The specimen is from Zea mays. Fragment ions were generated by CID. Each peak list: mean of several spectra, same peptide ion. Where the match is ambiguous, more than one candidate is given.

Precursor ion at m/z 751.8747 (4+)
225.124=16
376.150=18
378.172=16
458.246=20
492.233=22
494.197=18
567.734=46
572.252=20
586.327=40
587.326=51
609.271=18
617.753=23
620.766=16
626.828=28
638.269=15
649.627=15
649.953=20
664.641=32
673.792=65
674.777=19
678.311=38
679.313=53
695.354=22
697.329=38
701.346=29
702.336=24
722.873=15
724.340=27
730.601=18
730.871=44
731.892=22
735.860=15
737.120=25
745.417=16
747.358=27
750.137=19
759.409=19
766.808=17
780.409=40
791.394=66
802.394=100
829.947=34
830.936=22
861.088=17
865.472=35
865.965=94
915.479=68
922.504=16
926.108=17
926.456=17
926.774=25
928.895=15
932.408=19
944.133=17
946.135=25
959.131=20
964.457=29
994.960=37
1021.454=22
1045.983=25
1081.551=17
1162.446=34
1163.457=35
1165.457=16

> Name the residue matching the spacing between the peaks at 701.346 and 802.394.
The separation is 101.048, consistent with threonine (T) at residue mass 101.048.

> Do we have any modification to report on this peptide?
Yes, record oxidation on M3, carbamidomethylation on C5 and deamidation on N22.

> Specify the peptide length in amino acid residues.
It contains 28 residues.

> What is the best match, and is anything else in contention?
IDM[Oxidation]GC[Carbamidomethyl]HIDGFIAVVAHTHVITN[Deamidated]GPVTGR
How sure: secure, 99%

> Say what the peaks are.
376.150 b3 | 458.246 y9^2 | 586.327 y6 | 626.828 y12^2 | 638.269 b11^2 | 673.792 b12^2 | 695.354 y13^2 | 697.329 b19^3 | 701.346 y7 | 730.871 y14^2 | 735.860 p-CH4SO^4 | 747.358 p-H2O^4 | 780.409 y15^2 | 802.394 y8 | 829.947 y16^2 | 865.472 y17^2 | 915.479 y9 | 926.108 y26^3 | 926.456 y26^3 13C | 944.133 b27^3 | 964.457 y27^3 | 1081.551 y21^2 | 1162.446 b10 | 1163.457 b10 13C

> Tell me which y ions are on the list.
y6, y7, y8, y9, y12, y13, y14, y15, y16, y17, y21, y26 and y27.